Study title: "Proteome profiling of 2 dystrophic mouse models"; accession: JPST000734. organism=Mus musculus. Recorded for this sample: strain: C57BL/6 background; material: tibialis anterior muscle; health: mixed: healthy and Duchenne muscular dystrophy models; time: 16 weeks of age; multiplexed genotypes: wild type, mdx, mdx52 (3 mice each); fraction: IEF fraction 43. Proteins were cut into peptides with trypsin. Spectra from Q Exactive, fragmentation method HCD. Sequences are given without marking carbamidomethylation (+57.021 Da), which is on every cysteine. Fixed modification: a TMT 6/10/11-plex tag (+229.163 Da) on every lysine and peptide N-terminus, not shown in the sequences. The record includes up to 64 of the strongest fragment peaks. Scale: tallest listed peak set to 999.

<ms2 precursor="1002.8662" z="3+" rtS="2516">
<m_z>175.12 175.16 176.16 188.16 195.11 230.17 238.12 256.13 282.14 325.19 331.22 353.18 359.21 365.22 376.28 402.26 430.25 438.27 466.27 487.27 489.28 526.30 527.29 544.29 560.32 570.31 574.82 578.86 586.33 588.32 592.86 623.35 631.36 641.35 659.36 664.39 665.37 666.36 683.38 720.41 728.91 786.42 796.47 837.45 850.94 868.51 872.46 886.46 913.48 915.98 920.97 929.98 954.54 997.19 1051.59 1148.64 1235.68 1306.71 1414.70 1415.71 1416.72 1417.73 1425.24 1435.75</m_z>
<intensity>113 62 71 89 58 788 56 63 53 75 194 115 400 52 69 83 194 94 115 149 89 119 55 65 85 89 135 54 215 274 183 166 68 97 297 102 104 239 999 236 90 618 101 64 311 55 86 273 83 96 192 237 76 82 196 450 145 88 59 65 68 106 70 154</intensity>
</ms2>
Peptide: EAGTAPAKE[Methyl]EDEASPPSALPPGLGSR (confidence 0.80); or EAGTAPAKEE[Methyl]DEASPPSALPPGLGSR (confidence 0.10)
The doubt is over which residue is modified.
Source protein: MyBP-C slow (Mybpc1, G0YZM8)
Position in protein: 27-52
Species: Mus musculus
Explained peaks for the leading candidate:
* 175.12 = y1
* 489.28 = y5
* 586.33 = y6
* 683.38 = y7
* 796.47 = y8
* 954.54 = y10
* 1051.59 = y11
* 526.30 = y11²⁺
* 1148.64 = y12
* 574.82 = y12²⁺
* 1235.68 = y13
* 1306.71 = y14
* 1435.75 = y15
* 359.21 = b1
* 430.25 = b2
* 487.27 = b3
* 588.32 = b4
* 659.36 = b5
* 592.86 = b8²⁺
* 664.39 = b9²⁺
* 728.91 = b10²⁺
* 786.42 = b11²⁺
* 850.94 = b12²⁺
* 886.46 = b13²⁺
* 929.98 = b14²⁺
* 665.37 = y7-H2O
* 666.36 = y7-NH3
* 570.31 = b4-H2O
* 641.35 = b5-H2O
* 920.97 = b14-H2O²⁺
* 331.22 = a1
* 402.26 = a2
* 560.32 = a4
* 631.36 = a5
* 997.19 = precursor-NH3³⁺
* 195.11 = int(PP)
* 238.12 = int(ASP-H2O)
* 256.13 = int(ASP)
* 282.14 = int(SPP)
* 325.19 = int(PGLG)
* 353.18 = int(ASPP)
* 365.22 = int(LPPG)
* 466.27 = int(PPSAL)
* 913.48 = int(PAKE[Methyl]ED)
* 230.17 = intact tag